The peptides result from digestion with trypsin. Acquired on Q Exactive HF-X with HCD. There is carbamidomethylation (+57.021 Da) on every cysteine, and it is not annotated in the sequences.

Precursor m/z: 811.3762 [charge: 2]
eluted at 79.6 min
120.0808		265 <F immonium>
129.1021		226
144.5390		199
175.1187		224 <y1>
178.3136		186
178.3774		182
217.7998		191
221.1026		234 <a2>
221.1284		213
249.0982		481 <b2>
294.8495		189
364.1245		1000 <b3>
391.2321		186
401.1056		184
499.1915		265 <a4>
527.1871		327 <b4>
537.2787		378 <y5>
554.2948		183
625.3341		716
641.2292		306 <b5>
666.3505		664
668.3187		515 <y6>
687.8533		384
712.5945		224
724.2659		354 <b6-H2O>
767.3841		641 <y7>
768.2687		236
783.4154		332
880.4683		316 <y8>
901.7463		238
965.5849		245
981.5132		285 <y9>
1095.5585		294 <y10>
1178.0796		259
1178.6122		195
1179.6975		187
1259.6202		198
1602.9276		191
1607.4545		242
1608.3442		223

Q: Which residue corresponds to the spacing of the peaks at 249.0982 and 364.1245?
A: The separation is 115.0263, consistent with aspartate (D) at residue mass 115.0269.

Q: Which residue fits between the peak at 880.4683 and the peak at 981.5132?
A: A difference of 101.0449 is observed; it matches threonine (T), residue mass 101.0477.

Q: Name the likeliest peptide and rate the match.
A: [Gln->pyro-Glu]-QHDYNTIVMGASFR
Assignment confidence: 99%

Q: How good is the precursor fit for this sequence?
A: The expected m/z is 811.3750, making the error +1.5 ppm.

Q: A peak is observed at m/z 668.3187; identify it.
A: Assignment for m/z 668.3187: y6, i.e. the last 6 residues (MGASFR), charge 1+.

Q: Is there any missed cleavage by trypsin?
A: No missed sites.